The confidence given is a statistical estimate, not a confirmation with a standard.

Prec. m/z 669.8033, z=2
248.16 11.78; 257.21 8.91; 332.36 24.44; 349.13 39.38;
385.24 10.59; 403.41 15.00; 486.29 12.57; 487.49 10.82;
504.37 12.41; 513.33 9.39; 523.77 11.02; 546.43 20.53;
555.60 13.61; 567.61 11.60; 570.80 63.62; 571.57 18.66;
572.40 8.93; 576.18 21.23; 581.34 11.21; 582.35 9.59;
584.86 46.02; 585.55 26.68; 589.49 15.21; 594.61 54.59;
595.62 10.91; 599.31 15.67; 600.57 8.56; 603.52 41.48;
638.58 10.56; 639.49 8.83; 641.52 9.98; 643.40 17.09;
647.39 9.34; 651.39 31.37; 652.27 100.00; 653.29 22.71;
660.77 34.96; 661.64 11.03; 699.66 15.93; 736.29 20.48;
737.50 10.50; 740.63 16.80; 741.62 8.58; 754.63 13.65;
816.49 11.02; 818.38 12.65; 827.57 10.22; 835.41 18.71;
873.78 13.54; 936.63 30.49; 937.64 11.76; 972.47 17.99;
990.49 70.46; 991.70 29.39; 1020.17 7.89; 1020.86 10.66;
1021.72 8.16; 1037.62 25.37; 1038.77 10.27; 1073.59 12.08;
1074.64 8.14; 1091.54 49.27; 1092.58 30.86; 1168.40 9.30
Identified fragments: 248.16: y_2, 349.13: y_3, 599.31: y_5, 736.29: y_6, 835.41: y_7, 936.63: y_8, 1037.62: y_9, 1168.40: y_10, 584.86: y_10 2+, 641.52: y_11 2+, 403.41: b_4, 504.37: b_5, 827.57: b_8, 990.49: b_9, 1091.54: b_10, 581.34: y_5-H2O, 818.38: y_7-NH3, 385.24: b_4-H2O, 486.29: b_5-H2O, 972.47: b_9-H2O, 1073.59: b_10-H2O, 603.52: b_6 or b_11 2+, 660.77: precursor-H2O 2+, 937.64: y_8 13C, 1038.77: y_9 13C, 1074.64: b_10-H2O 13C, 1092.58: b_10 13C
Candidate peptides:
1. GLMTTVHSYTND (firm)
PTMs: none | Chemical formula: C56H87N15O21S | Precursor mass error: -0.1 ppm | Intensity explained: 46% | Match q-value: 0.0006 | Protein: Glyceraldehyde-3-phosphate dehydrogenase (gapA, Q1D8J1) | Position in protein: 174-185 | Taxon: Myxococcus xanthus

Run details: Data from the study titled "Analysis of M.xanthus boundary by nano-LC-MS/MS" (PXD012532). The specimen is from Myxococcus xanthus DK 1622. Sample details: strain: DK1622; material: colony cells from interaction zone; medium: CTT agar (1.5%); pairing: wild type with wild type (non-boundary); genotype: wild type. Protease used: trypsin. Fragmentation was carried out by CID, with LTQ Orbitrap Velos as the instrument. Fragments were measured at unit resolution, so match them within 0.5 m/z.